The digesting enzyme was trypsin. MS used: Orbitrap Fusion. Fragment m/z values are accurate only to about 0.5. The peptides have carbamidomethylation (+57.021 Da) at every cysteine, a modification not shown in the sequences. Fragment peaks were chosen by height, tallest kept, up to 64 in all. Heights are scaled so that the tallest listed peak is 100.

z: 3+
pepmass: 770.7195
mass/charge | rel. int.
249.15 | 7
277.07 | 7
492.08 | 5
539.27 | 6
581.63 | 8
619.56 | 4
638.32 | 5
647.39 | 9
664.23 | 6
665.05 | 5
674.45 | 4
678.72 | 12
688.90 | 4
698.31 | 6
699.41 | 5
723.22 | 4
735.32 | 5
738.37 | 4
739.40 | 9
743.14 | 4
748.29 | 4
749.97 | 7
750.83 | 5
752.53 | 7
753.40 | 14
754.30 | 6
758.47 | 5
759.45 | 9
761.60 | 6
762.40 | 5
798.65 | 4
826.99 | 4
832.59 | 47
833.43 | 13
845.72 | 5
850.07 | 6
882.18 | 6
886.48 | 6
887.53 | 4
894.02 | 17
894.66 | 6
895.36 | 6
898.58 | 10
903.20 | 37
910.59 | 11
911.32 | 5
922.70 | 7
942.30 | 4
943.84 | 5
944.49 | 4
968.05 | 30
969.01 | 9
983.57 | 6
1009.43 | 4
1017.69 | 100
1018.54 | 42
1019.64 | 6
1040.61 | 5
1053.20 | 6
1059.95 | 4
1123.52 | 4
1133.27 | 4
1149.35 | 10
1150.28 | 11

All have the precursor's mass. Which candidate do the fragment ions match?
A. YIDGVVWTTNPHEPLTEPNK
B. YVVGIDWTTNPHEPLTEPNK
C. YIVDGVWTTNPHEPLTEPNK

Select C (YIVDGVWTTNPHEPLTEPNK). Tally of matched b and y ions: 12 for A, 9 for B and 14 for C.

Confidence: 0.99
Interpreted peaks: a2 = 249.15 | b2 = 277.07 | y10 2+ = 581.63 | y11 2+ = 638.32 | b6 = 647.39 | y18 3+ = 678.72 | y12 2+ = 688.90 | y13 2+ = 739.40 | y14 2+ = 832.59 | y16 2+ = 910.59 | y17 2+ = 968.05 | y18 2+ = 1017.69 | b10 = 1149.35